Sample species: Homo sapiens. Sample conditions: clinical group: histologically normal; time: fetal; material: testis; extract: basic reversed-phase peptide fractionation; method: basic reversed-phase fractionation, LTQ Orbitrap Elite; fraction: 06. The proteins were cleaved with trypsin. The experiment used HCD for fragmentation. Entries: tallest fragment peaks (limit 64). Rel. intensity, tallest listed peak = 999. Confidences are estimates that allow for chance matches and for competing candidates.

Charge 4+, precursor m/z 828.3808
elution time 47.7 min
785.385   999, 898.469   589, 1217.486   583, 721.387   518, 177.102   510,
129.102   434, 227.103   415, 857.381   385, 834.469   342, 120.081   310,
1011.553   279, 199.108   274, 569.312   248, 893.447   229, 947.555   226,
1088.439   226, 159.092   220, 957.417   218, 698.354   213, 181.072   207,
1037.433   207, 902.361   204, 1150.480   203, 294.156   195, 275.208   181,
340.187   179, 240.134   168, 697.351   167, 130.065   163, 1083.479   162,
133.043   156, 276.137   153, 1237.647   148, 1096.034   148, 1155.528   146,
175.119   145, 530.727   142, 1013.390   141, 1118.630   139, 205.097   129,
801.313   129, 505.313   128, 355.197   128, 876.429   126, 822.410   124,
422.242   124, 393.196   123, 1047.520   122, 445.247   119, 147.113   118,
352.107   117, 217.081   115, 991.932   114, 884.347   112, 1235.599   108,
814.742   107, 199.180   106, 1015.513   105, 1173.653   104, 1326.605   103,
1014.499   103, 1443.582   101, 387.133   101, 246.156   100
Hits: {"GFSEEHNTWEPEKNLDC[+57.0215]PELISEFM[+15.9949]KK": "high"}
Modified residues: carbamidomethylation on C17 and oxidation on M25
Formula: C145H216N36O49S2
Monoisotopic mass: 3309.4958 Da
Precursor mass error: -0.5 ppm
Share of listed intensity explained: 73%
Backbone bonds with an ion: 16 of 26
Organism: Homo sapiens
Precursor neutral mass: 3309.494 Da
Order not shown by the fragments: G1-F2, S3-N7, P11-E12, K13-D16, P18-E19
Matched peaks: 120.081 (imm. F) | 129.102 (y1-H2O) | 133.043 (imm. C(cam)) | 147.113 (y1) | 159.092 (imm. W) | 177.102 (a2) | 199.108 (internal EP-CO) | 205.097 (b2) | 217.081 (internal SE) | 227.103 (internal EP) | 275.208 (y2) | 276.137 (internal M[+15.9949]K) | 340.187 (internal PEL) | 355.197 (internal PEK) | 387.133 (internal C[+57.0215]PE) | 393.196 (y6²⁺) | 422.242 (y3) | 505.313 (y4-CH4SO) | 569.312 (y4) | 697.351 (internal PEKNLD) | 698.354 (y5) | 721.387 (y6-CH4SO) | 785.385 (y6) | 801.313 (b7) | 834.469 (y7-CH4SO) | 884.347 (b8-H2O) | 898.469 (y7) | 902.361 (b8) | 947.555 (y8-CH4SO) | 957.417 (b16²⁺) | 1011.553 (y8) | 1015.513 (y17-CH4SO²⁺) | 1037.433 (b17²⁺) | 1047.520 (y17²⁺) | 1088.439 (b9) | 1150.480 (b19²⁺) | 1173.653 (y10-CH4SO) | 1217.486 (b10) | 1237.647 (y10) | 1443.582 (b12)